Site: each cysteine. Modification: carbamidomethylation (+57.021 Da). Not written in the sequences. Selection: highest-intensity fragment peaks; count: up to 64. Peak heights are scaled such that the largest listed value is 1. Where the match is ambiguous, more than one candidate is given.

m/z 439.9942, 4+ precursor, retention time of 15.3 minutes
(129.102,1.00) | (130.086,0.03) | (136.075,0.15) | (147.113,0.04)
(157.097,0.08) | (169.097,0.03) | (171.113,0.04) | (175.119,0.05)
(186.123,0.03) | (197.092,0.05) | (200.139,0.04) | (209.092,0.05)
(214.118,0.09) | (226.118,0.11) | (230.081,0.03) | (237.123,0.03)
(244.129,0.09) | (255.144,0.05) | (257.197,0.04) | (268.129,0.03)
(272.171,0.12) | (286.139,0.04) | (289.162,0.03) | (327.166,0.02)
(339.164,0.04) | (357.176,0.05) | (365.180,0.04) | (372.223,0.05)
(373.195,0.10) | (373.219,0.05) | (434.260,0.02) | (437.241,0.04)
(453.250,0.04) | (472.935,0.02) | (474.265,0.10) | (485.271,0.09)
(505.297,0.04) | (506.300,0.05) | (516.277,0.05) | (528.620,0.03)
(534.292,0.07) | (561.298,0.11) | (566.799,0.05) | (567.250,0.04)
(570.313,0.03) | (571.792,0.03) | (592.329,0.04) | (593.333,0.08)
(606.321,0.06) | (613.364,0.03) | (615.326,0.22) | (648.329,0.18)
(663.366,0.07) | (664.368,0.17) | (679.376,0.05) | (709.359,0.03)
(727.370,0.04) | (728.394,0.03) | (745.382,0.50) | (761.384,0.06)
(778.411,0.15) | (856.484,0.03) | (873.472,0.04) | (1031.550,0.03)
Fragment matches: 175.119 (y1), 272.171 (y2), 373.219 (y3), 474.265 (y4), 561.298 (y5), 648.329 (y6), 745.382 (y7), 373.195 (y7++), 873.472 (y8), 437.241 (y8++), 1031.550 (y10), 516.277 (y10++), 566.799 (y11++), 615.326 (y12++), 679.376 (y13++), 453.250 (y13+++), 534.292 (y15+++), 157.097 (b1), 255.144 (y2-NH3), 727.370 (y7-H2O), 606.321 (y12-H2O++), 129.102 (a1), 244.129 (a2), 372.223 (a3), 200.139 (internal AK), 257.197 (internal KK), 268.129 (internal PTS-H2O), 286.139 (internal PTS), 357.176 (internal PTSA), 485.271 (internal PTSAK)
Likeliest peptide: (+43.01)-IDKKPTSAKPSSTTPR
Probability correct: 0.99
Modifications: carbamylation on the N-terminus
Molecular formula: C74H129N23O26
Matched intensity: 67%
Bond coverage: 13 of 15
Protein: Microtubule-associated protein 4 (MAP4, P27816)
Location: 904-919
Protein's organism: Homo sapiens
Residues whose order the peaks leave open: D2-K3, S7-A8

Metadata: organism=Homo sapiens. Sample conditions: clinical group: histologically normal; time: fetal; material: testis; extract: basic reversed-phase peptide fractionation; method: basic reversed-phase fractionation, LTQ Orbitrap Elite; fraction: 10. How were the ions fragmented? By HCD.